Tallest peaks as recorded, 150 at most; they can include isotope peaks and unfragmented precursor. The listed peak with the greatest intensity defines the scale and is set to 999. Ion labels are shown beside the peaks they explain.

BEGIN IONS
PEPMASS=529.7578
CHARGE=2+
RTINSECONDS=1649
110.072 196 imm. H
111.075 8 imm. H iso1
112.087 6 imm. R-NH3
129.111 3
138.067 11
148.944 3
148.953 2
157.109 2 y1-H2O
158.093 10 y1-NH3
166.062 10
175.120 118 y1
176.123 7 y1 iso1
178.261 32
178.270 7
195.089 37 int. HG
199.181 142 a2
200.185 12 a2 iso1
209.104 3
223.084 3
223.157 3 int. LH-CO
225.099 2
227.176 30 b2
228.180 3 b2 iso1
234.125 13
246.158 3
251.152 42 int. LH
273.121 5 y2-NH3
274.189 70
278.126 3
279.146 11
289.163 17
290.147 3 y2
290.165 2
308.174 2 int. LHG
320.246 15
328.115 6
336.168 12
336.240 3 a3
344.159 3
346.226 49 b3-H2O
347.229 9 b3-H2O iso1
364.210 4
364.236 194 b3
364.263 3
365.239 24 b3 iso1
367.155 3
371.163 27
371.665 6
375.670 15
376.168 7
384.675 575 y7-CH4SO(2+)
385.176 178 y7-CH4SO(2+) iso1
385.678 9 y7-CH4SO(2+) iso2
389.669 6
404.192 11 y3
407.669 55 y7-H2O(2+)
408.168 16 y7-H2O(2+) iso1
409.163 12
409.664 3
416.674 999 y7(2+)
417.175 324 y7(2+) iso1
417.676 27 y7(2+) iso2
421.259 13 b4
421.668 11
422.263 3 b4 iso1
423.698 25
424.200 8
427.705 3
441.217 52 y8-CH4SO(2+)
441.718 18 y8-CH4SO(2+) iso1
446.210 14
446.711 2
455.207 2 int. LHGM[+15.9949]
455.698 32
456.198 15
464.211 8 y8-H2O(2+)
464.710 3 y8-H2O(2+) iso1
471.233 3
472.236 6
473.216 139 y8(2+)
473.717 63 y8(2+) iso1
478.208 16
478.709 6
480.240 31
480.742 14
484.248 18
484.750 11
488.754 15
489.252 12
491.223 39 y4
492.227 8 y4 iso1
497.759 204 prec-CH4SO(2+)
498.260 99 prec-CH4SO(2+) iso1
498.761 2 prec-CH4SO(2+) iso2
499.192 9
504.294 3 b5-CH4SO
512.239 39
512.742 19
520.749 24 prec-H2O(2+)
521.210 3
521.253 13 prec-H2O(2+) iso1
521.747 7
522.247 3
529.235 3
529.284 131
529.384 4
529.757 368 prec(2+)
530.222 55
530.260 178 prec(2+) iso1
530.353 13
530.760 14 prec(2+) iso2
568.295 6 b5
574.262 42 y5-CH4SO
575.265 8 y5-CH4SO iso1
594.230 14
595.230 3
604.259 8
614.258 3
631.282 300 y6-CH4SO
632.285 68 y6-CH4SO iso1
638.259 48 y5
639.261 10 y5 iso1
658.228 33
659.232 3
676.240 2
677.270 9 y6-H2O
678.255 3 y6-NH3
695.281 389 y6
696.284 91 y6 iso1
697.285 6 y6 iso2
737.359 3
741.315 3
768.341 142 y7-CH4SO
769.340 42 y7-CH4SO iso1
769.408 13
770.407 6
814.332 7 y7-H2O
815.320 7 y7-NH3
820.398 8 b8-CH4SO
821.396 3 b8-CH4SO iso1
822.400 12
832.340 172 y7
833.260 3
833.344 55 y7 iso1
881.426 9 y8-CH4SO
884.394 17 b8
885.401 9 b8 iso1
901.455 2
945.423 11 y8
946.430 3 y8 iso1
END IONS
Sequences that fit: {"LLHGM[+15.9949]SNDR": "high, 99%"}
Modifications: oxidation on M5; Molecular formula: C42H71N15O15S; Monoisotopic mass: 1057.4975 Da; Mass error: +3.4 ppm; Share of listed intensity explained: 86%; Cleavages seen: 8 of 8; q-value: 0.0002; Order taken from the database: none

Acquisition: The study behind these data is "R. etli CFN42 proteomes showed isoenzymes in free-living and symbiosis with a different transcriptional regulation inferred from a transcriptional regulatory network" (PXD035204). Sample organism: Rhizobium etli CFN 42. The sample was digested using trypsin. Fragmentation: HCD; instrument: LTQ.